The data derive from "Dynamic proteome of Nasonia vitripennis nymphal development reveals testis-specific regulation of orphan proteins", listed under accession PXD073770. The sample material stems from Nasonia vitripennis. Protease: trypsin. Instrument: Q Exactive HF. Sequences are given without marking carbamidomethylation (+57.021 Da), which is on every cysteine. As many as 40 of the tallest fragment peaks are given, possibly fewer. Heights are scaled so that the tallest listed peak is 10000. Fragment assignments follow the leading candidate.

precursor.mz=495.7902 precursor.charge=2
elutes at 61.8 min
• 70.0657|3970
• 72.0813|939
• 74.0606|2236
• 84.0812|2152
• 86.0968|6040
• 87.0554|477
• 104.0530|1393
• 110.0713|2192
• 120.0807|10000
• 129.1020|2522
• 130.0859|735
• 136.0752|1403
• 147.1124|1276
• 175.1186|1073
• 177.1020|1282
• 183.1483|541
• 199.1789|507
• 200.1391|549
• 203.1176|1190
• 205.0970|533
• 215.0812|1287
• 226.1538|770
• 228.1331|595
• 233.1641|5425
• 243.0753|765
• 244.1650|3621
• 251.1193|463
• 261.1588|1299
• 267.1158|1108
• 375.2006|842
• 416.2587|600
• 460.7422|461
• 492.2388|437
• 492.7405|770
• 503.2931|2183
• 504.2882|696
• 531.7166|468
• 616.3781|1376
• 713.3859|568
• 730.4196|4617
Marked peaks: 147.1124 y1+ +K; 503.2931 y4+ +KNN; 261.1588 b2+ +LF; 375.2006 b3+ +N; 616.3781 b5+ +LK; 730.4196 b6+ +N; 129.1020 y1-H2O+; 130.0859 y1-NH3+; 233.1641 a2+; 200.1391 internal NL-CO; 228.1331 internal NL; 84.0812 imm K-NH3; 86.0968 imm L/I; 87.0554 imm N; 120.0807 imm F
Call: LFNLKNNK
ID confidence: high
Close rivals: FLNLSLQR (very low)
Another sequence also explains some of the peaks.
Formula: C45H75N13O12
Theoretical neutral mass: 989.5658 Da
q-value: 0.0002
Organism: Nasonia vitripennis